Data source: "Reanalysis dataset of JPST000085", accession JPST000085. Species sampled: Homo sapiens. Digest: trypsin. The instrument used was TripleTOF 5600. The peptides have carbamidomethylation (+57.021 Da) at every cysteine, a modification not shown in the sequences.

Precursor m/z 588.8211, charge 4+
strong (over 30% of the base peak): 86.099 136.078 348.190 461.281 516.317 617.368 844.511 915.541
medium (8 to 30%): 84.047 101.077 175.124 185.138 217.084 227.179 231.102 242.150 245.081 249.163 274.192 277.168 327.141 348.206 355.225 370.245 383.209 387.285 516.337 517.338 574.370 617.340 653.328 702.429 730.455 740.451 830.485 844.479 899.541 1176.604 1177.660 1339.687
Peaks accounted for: immonium L/I 86.099, immonium Y 136.078, y1 175.124, TD internal 217.084, LL internal 227.179, TE internal 231.102, DE internal 245.081, y2 274.192, b3 348.190, y3-NH3 370.245, b4 461.281, y4 516.317, b5 574.370, y5 617.368, b6 702.429, y6 730.455, b7 830.485, y7 844.479, y8 915.541, y10 1177.660
Peptide candidates:
1. LAYLLQQTDEYVANLTELVR (confidence 99%)
Modifications: none | Mass error: +7.6 ppm | Matched intensity: 63% | Cleavages seen: 13 of 19 | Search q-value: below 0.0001 | Organism: Homo sapiens | Observed mass: 2351.255 Da | Order taken from the database: L1-Y3, T8-E10, Y11-V12, E17-L18